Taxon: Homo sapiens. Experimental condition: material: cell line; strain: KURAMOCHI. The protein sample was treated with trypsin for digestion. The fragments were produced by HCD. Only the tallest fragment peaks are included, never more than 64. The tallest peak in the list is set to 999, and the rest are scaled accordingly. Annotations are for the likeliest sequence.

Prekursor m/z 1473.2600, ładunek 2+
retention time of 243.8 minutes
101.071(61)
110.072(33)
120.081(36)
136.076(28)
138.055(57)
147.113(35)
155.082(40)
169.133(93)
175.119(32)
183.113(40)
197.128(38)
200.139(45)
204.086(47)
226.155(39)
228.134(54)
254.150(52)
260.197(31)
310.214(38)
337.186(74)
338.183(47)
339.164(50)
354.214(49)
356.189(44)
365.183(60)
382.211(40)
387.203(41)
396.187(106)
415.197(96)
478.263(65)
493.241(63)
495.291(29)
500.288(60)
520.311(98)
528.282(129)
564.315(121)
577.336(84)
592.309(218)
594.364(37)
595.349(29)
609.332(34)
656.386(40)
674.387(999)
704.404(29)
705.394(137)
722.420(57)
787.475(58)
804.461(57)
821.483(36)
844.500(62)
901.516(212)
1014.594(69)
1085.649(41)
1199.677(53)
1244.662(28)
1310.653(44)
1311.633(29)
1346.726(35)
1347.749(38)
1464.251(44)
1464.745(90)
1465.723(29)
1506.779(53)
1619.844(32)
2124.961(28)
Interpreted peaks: 147.113: y1, 260.197: y2, 520.311: y4, 577.336: y5, 674.387: y6, 787.475: y7, 844.500: y8, 901.516: y9, 1014.594: y10, 1085.649: y11, 1199.677: y12, 1346.726: y13, 1506.779: y14, 1619.844: y15, 228.134: b2, 356.189: b3, 609.332: b6, 722.420: b7, 821.483: b8, 338.183: b3-H2O, 339.164: b3-NH3, 396.187: b4-NH3, 493.241: b5-NH3, 592.309: b6-NH3, 704.404: b7-H2O, 705.394: b7-NH3, 804.461: b8-NH3, 101.071: a1, 200.139: a2, 1464.251: prec-H2O²⁺, 1464.745: prec-NH3²⁺, 155.082: internal-GP, 169.133: internal-PV-CO, 197.128: internal-PV, 254.150: internal-GPV, 310.214: internal-PVL, 382.211: internal-VQGP, 415.197: internal-PGPY, 528.282: internal-PGPYI, 120.081: immonium F, 136.076: immonium Y
First choice: QVQGPVLVEDTC[+57.0215]LC[+57.0215]FNALGGLPGPYIK - firm
Modified residues: carbamidomethylation on C12 and carbamidomethylation on C14 | Molecular formula: C132H209N33O39S2 | Mass error: +7.7 ppm | Matched intensity: 78% | Backbone bonds with an ion: 19 of 26 | Protein match: Inosine triphosphate pyrophosphatase (ITPA, Q9BY32) | Order not shown by the fragments: Q1-V2, G4-V6, E9-C12, P24-Y25